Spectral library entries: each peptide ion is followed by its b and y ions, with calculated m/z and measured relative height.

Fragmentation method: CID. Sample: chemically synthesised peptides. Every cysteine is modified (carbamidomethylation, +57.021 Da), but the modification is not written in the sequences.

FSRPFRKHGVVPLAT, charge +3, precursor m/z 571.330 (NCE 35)
191.103 : 2 (y(2)); 235.108 : 1 (b(2)); 304.187 : 1 (y(3)); 318.169 : 1 (b(5)++); 391.209 : 1 (b(3)); 396.219 : 1 (b(6)++); 397.232 : 1 (y(8)++); 401.239 : 6 (y(4))
460.267 : 2 (b(7)++); 461.279 : 1 (y(9)++); 500.308 : 1 (y(5)); 528.796 : 1 (b(8)++); 557.307 : 1 (b(9)++); 599.376 : 1 (y(6)); 606.841 : 2 (b(10)++); 612.864 : 1 (y(11)++)
635.330 : 1 (b(5)); 656.375 : 23 (b(11)++); 656.398 : 23 (y(7)); 661.391 : 1 (y(12)++); 704.902 : 2 (b(12)++); 739.441 : 1 (y(13)++); 761.444 : 81 (b(13)++); 782.957 : 2 (y(14)++)
791.431 : 1 (b(6)); 793.457 : 1 (y(8)); 796.962 : 100 (b(14)++); 919.526 : 1 (b(7)); 921.552 : 1 (y(9)); 1056.585 : 1 (b(8)); 1311.743 : 1 (b(11))

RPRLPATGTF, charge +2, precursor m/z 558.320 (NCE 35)
166.086 : 12 (y(1)); 254.161 : 70 (b(2)); 267.134 : 20 (y(2)); 310.703 : 5 (b(5)++); 324.155 : 5 (y(3)); 346.222 : 17 (b(6)++); 396.746 : 16 (b(7)++); 410.262 : 20 (b(3))
425.203 : 31 (y(4)); 425.256 : 31 (b(8)++); 431.743 : 7 (y(8)++); 475.780 : 100 (b(9)++); 480.269 : 5 (y(9)++); 496.240 : 6 (y(5)); 523.346 : 27 (b(4)); 593.293 : 46 (y(6))
620.399 : 3 (b(5)); 691.436 : 5 (b(6)); 706.377 : 28 (y(7)); 792.484 : 1 (b(7)); 849.505 : 3 (b(8)); 862.478 : 77 (y(8)); 950.553 : 4 (b(9)); 959.531 : 84 (y(9))

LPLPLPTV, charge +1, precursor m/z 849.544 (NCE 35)
316.187 : 69 (y(3)); 324.228 : 12 (b(3)); 421.281 : 22 (b(4)); 429.271 : 5 (y(4)); 526.324 : 100 (y(5)); 534.365 : 61 (b(5)); 631.418 : 3 (b(6)); 639.408 : 20 (y(6))
732.465 : 34 (b(7)); 736.460 : 10 (y(7))

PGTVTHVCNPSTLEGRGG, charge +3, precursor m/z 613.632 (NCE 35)
238.117 : 8 (y(5)++); 256.129 : 8 (b(3)); 289.162 : 4 (y(3)); 294.659 : 5 (y(6)++); 297.156 : 6 (b(6)++); 345.182 : 5 (y(7)++); 346.183 : 52 (y(4)); 355.198 : 11 (b(4))
426.705 : 31 (b(8)++); 437.225 : 46 (y(9)++); 456.245 : 37 (b(5)); 475.226 : 100 (y(5)); 483.727 : 53 (b(9)++); 494.246 : 13 (y(10)++); 532.253 : 53 (b(10)++); 574.262 : 33 (y(11)++)
575.769 : 47 (b(11)++); 588.310 : 84 (y(6)); 593.304 : 28 (b(6)); 623.796 : 2 (y(12)++); 682.835 : 10 (b(13)++); 689.358 : 93 (y(7)); 692.325 : 25 (y(13)++); 692.373 : 25 (b(7))
742.849 : 16 (y(14)++); 747.356 : 42 (b(14)++); 776.390 : 24 (y(8)); 792.383 : 14 (y(15)++); 842.907 : 45 (y(16)++); 852.403 : 14 (b(8)); 871.418 : 38 (y(17)++); 873.442 : 58 (y(9))
882.428 : 5 (b(17)++); 966.446 : 46 (b(9)); 987.485 : 12 (y(10)); 1063.499 : 3 (b(10)); 1147.516 : 3 (y(11)); 1150.531 : 3 (b(11)); 1246.584 : 3 (y(12)); 1251.579 : 2 (b(12))

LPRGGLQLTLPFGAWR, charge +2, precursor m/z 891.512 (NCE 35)
361.198 : 2 (y(2)); 367.245 : 11 (b(3)); 418.261 : 3 (b(8)++); 424.267 : 5 (b(4)); 432.235 : 6 (y(3)); 474.259 : 2 (y(8)++); 481.288 : 8 (b(5)); 489.257 : 6 (y(4))
525.327 : 4 (b(10)++); 594.372 : 6 (b(6)); 647.388 : 7 (b(12)++); 651.372 : 2 (y(11)++); 675.898 : 6 (b(13)++); 679.883 : 3 (y(12)++); 708.393 : 8 (y(13)++); 711.417 : 9 (b(14)++)
722.431 : 19 (b(7)); 733.378 : 90 (y(6)); 786.444 : 100 (y(14)++); 804.456 : 17 (b(15)++); 834.970 : 52 (y(15)++); 835.515 : 52 (b(8)); 846.462 : 37 (y(7)); 936.562 : 24 (b(9))
947.510 : 39 (y(8)); 1049.647 : 69 (b(10)); 1060.594 : 32 (y(9)); 1146.699 : 11 (b(11)); 1188.652 : 19 (y(10)); 1293.768 : 19 (b(12)); 1301.736 : 11 (y(11)); 1350.789 : 13 (b(13))
1358.758 : 7 (y(12)); 1415.779 : 66 (y(13)); 1421.826 : 24 (b(14)); 1571.880 : 3 (y(14)); 1607.906 : 22 (b(15)); 1668.933 : 2 (y(15))

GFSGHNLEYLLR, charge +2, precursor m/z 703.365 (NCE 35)
205.097 : 1 (b(2)); 288.203 : 6 (y(2)); 292.129 : 2 (b(3)); 349.151 : 1 (b(4)); 357.172 : 1 (b(7)++); 401.287 : 10 (y(3)); 403.742 : 1 (y(6)++); 421.693 : 1 (b(8)++)
486.210 : 20 (b(5)); 503.225 : 2 (b(9)++); 529.293 : 54 (y(8)++); 557.804 : 27 (y(9)++); 559.767 : 2 (b(10)++); 564.350 : 46 (y(4)); 600.253 : 17 (b(6)); 601.320 : 81 (y(10)++)
616.309 : 1 (b(11)++); 674.854 : 14 (y(11)++); 693.393 : 35 (y(5)); 713.337 : 7 (b(7)); 806.477 : 53 (y(6)); 842.379 : 20 (b(8)); 920.520 : 100 (y(7)); 1005.442 : 8 (b(9))
1057.579 : 15 (y(8)); 1114.600 : 12 (y(9)); 1118.526 : 10 (b(10)); 1201.632 : 10 (y(10)); 1231.611 : 12 (b(11)); 1348.701 : 1 (y(11))

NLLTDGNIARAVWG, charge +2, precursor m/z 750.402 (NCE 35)
228.134 : 1 (b(2)); 262.119 : 21 (y(2)); 341.218 : 3 (b(3)); 361.187 : 2 (y(3)); 432.224 : 2 (y(4)); 442.266 : 1 (b(4)); 443.748 : 1 (y(8)++); 472.259 : 1 (y(9)++)
534.793 : 10 (b(10)++); 557.293 : 3 (b(5)); 570.312 : 56 (b(11)++); 580.296 : 1 (y(11)++); 588.325 : 7 (y(5)); 619.846 : 32 (b(12)++); 636.838 : 2 (y(12)++); 659.362 : 6 (y(6))
693.380 : 2 (y(13)++); 712.886 : 68 (b(13)++); 728.357 : 7 (b(7)); 772.446 : 2 (y(7)); 841.441 : 4 (b(8)); 886.489 : 1 (y(8)); 912.479 : 4 (b(9)); 943.511 : 3 (y(9))
1058.538 : 2 (y(10)); 1068.580 : 7 (b(10)); 1139.617 : 11 (b(11)); 1159.585 : 4 (y(11)); 1238.685 : 100 (b(12)); 1272.670 : 1 (y(12)); 1385.754 : 1 (y(13))